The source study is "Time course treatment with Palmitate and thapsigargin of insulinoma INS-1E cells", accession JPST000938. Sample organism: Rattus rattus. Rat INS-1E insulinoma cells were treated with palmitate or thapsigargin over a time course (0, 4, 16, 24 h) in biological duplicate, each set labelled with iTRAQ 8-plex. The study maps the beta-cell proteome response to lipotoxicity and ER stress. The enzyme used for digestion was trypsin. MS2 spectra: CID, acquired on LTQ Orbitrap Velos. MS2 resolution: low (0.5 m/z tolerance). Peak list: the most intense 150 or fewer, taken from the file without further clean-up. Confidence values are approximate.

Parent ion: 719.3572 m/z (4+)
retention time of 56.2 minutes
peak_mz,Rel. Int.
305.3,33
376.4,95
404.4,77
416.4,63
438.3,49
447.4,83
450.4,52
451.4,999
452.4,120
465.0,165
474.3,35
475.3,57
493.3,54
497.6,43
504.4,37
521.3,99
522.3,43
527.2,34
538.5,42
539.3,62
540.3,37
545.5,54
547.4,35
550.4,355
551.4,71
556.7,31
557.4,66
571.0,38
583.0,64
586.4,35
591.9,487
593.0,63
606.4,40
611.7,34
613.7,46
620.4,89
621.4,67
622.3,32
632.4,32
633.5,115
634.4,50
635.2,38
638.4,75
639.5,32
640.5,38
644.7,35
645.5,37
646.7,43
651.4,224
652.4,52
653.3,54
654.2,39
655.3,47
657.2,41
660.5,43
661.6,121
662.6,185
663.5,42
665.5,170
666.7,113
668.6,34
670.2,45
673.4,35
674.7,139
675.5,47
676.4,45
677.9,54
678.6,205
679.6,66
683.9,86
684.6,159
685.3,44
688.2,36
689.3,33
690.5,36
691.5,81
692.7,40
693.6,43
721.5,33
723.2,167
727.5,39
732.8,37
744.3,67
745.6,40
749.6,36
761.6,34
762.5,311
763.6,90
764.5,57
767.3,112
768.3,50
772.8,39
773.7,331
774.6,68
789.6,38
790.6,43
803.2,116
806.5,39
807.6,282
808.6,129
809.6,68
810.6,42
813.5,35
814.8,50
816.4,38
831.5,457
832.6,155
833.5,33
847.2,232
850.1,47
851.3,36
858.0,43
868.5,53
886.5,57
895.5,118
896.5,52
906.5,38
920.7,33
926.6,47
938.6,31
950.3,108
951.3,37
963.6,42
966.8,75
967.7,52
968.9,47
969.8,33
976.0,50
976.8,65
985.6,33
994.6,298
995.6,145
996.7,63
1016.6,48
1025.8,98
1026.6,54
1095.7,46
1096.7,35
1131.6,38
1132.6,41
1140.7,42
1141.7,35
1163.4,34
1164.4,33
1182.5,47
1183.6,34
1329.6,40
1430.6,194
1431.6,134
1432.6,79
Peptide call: [iTRAQ8plex]-AAGEEC[Carbamidomethyl]P[Oxidation]M[Oxidation]FTPPGGETVEQVK[iTRAQ8plex] (fairly confident, 90%)
Precursor mass error: -1.4 ppm
Backbone bonds with an ion: 13 of 20
From protein: Fructose-2,6-bisphosphatase TIGAR (Tigar, A0A0G2K8S8)
Precursor neutral mass: 2873.400 Da
Identified fragments:
451.4  y1
591.9  b8(2+)
550.4  y2
773.7  y12(2+)
762.5  b5
807.6  y4
847.2  y13(2+)
678.6  y3
1430.6  b10
665.5  y10-H2O(2+) or b9(2+)
723.2  y11(2+)
674.7  y10(2+)
1431.6  b10 13C
808.6  y4 13C
452.4  y1 13C
633.5  b4
1025.8  b17-H2O(2+)
376.4  b1
763.6  b5 13C
447.4  b2
551.4  y2 13C
679.6  y3 13C
634.4  b4 13C
1182.5  b8
1329.6  b9
906.5  y5
789.6  y4-H2O
1183.6  b8 13C